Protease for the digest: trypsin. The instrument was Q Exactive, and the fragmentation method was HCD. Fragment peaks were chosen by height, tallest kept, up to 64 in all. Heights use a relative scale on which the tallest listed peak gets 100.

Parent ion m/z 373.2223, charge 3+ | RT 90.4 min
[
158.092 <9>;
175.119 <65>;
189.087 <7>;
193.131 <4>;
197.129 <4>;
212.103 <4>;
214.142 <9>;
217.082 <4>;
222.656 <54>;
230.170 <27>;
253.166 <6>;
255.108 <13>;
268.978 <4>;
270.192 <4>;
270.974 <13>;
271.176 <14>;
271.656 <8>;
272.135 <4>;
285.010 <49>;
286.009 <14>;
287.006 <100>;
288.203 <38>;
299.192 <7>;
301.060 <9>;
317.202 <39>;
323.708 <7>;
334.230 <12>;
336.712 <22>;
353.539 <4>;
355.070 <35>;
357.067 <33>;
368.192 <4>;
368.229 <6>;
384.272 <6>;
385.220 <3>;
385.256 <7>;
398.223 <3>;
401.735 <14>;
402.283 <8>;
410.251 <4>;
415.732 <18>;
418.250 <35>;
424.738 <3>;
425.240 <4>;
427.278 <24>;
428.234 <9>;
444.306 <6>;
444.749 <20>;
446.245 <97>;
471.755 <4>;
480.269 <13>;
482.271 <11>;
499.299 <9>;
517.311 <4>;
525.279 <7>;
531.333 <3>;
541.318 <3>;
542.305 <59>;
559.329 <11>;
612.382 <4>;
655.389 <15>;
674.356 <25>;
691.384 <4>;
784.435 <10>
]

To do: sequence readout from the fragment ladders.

Neutral precursor mass: 1116.645 Da, from m/z 373.2223 at charge 3+.

y-ion series, C-terminus onward, starting at 19.018 (water plus a proton):
y1 175.119: +156.101 = R
y2 288.203: +113.084 = L/I
y3 444.306: +156.103 = R
What remains between the final y ion and the whole peptide (MH+)? 673.35 = unidentified residues

Series: b; read from: N-terminus; start: a proton (1.007):
b1 317.202: +316.195 = S with the terminal +229.16
b2 446.245: +129.043 = E
b3 559.329: +113.084 = L/I
b4 674.356: +115.027 = D
Delta mass, final b ion to full peptide (MH+ minus water): 425.29 = unidentified residues

The assignment is (tmt)-SELDRLR, and calculation gives its mass as 1116.645 Da. The mass differences alone cannot distinguish L from I.

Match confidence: near certain, 99%
Peaks accounted for:
| m/z | ion |
|---|---|
| 158.092 | y1-NH3 |
| 175.119 | y1 |
| 214.142 | y3-NH3²⁺ |
| 222.656 | y3²⁺ |
| 230.170 | cleaved tag |
| 270.192 | y2-H2O |
| 271.176 | y2-NH3 |
| 271.656 | y4-NH3²⁺ |
| 272.135 | internal DR |
| 288.203 | y2 |
| 317.202 | b1 |
| 336.712 | y5²⁺ |
| 385.220 | internal LDR |
| 415.732 | b5²⁺ |
| 418.250 | a2 |
| 427.278 | y3-NH3 |
| 428.234 | b2-H2O |
| 444.306 | y3 |
| 446.245 | b2 |
| 531.333 | a3 |
| 541.318 | b3-H2O |
| 542.305 | y4-NH3 |
| 559.329 | b3 |
| 655.389 | y5-NH3 |
| 674.356 | b4 |
| 784.435 | y6-NH3 |